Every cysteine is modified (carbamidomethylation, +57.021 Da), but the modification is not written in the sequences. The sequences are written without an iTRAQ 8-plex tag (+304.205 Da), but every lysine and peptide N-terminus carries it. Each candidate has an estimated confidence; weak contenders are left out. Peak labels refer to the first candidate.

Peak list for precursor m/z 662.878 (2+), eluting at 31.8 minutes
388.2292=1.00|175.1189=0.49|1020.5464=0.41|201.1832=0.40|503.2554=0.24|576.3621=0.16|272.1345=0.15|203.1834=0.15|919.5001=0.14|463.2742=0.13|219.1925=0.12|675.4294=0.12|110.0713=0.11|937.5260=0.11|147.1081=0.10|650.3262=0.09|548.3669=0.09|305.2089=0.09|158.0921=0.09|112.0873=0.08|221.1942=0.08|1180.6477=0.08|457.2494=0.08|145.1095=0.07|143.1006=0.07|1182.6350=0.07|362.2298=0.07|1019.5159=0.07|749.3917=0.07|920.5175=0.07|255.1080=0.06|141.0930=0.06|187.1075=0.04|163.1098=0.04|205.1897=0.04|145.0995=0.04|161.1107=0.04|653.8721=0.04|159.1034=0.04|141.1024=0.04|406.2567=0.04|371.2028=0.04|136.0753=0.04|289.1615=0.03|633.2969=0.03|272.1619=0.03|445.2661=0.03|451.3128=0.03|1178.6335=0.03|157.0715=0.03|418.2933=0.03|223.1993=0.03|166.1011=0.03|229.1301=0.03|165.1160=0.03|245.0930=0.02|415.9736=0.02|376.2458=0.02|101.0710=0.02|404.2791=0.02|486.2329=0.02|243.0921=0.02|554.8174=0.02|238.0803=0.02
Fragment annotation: 175.1189 [y1 +R], 289.1615 [y2 +N], 388.2292 [y3 +V], 503.2554 [y4 +N(deam)], 650.3262 [y5 +F], 749.3917 [y6 +V], 919.5001 [y8 +GI], 406.2567 [b1 +T], 463.2742 [b2 +G], 576.3621 [b3 +I], 675.4294 [b4 +V], 937.5260 [b6 +FN(deam)], 158.0921 [y1-NH3], 272.1345 [y2-NH3], 371.2028 [y3-NH3], 486.2329 [y4-NH3], 633.2969 [y5-NH3], 445.2661 [b2-H2O], 920.5175 [b6-NH3], 548.3669 [a3], 653.8721 [prec-H2O++], 112.0873 [imm. R-NH3], 305.2089 [tag ion]
Best hit: TGIVFN(deam)VNR (prob. 99%)
Calculated mass: 1323.7454 Da
Bonds covered: 8 of 8
Neutral mass: 1323.741 Da

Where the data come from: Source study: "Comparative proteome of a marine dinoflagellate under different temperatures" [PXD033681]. The sample was obtained from Prorocentrum donghaiense. Experimental condition: material: cells; medium: K medium in filtered seawater (30 psu); itraq mix: 19, 22, 25 and 28 °C, two biological replicates each. Proteolytic enzyme: trypsin. For these measurements the instrument was Q Exactive and fragmentation was done by HCD.